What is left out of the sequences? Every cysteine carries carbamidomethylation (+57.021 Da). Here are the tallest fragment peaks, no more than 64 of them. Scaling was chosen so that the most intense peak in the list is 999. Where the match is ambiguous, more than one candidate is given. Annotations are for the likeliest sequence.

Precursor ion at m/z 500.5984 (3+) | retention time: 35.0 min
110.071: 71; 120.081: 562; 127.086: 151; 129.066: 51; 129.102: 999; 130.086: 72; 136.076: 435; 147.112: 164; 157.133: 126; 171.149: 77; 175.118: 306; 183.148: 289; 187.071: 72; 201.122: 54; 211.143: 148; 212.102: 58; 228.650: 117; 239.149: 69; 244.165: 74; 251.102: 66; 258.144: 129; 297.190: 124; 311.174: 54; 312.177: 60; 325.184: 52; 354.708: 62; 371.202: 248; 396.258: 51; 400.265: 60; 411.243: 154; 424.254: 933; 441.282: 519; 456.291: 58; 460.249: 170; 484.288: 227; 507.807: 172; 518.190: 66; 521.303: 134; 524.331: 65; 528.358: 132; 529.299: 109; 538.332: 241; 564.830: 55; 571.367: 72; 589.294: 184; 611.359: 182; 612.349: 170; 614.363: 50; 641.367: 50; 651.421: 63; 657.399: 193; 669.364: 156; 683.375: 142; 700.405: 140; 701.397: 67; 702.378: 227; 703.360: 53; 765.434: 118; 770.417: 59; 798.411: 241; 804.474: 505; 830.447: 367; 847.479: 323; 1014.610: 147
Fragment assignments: 147.112 [y1 +K]; 460.249 [y4 +NAQ]; 589.294 [y5 +E]; 702.378 [y6 +L]; 371.202 [b3 +VRD]; 484.288 [b4 +L]; 612.349 [b5 +Q]; 669.364 [b6 +G]; 798.411 [b7 +E]; 129.102 [y1-H2O]; 130.086 [y1-NH3]; 258.144 [y2-NH3]; 239.149 [b2-NH3]; 120.081 [b2-NH3 2+]; 456.291 [a4]; 770.417 [a7]
Peptide: VRDLQGELENAQK
Estimated confidence: 0.99
Mods: none; Theoretical neutral mass: 1498.7740 Da; Precursor mass error: -0.4 ppm; Explained intensity: 33%; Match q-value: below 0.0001
Likely also present: QEYDEAGPSIVHR [z=3] - 175.118 [y1]; 312.177 [y2]; 411.243 [y3]; 524.331 [y4]; 611.359 [y5]; 765.434 [y7]

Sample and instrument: The sample was taken from Dreissena polymorpha. The protease here was trypsin. Run on Q Exactive.